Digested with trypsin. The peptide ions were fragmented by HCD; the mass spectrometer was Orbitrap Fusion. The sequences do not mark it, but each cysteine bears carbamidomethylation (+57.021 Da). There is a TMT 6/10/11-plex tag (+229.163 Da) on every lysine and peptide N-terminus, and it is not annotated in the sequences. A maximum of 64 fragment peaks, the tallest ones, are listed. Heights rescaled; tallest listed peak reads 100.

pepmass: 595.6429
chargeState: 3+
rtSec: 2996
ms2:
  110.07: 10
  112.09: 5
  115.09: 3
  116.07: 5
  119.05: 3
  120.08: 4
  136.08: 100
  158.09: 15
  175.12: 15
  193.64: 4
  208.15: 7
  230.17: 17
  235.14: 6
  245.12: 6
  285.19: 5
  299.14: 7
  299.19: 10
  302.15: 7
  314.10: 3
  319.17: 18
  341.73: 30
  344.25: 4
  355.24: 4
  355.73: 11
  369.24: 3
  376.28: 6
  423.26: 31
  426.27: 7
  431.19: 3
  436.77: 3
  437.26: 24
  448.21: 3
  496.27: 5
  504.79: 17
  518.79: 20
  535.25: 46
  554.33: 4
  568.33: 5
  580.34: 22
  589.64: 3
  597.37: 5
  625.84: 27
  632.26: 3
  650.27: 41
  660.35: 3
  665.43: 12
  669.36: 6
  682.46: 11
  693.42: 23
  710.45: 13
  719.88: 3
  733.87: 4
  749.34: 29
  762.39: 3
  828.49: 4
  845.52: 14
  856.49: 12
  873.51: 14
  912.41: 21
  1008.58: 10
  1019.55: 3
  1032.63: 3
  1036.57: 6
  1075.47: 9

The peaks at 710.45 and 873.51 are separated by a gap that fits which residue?
The separation is 163.06, consistent with tyrosine (Y) at residue mass 163.06.

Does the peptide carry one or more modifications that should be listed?
No, there is none to report.

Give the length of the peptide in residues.
14 residues long.

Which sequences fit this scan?
RGPGLYYVDSEGSR
Posterior probability: 99%
Other candidates: none

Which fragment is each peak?
ion	m/z
y1 +R	175.12
y3 +GS	319.17
y4 +E	448.21
y5 +S	535.25
y6 +D	650.27
y7 +V	749.34
y8 +Y	912.41
y9 +Y	1075.47
b1++ +R	193.64
b4 +GPG	597.37
b4++	299.19
b5 +L	710.45
b5++	355.73
b6 +Y	873.51
b6++	437.26
b7 +Y	1036.57
b7++	518.79
b8++ +V	568.33
b9++ +D	625.84
b10++ +S	669.36
b11++ +E	733.87
b12++ +G	762.39
y1-NH3	158.09
y2-NH3	245.12
y3-NH3	302.15
y4-NH3	431.19
y6-H2O	632.26
b2-NH3	426.27
b4-NH3	580.34
b5-NH3	693.42
b6-NH3	856.49
b7-NH3	1019.55
b10-H2O++	660.35
a5	682.46
a6	845.52
a7	1008.58
precursor-H2O+++	589.64
imm(R-NH3)	112.09
imm(Y)	136.08
tag ion	230.17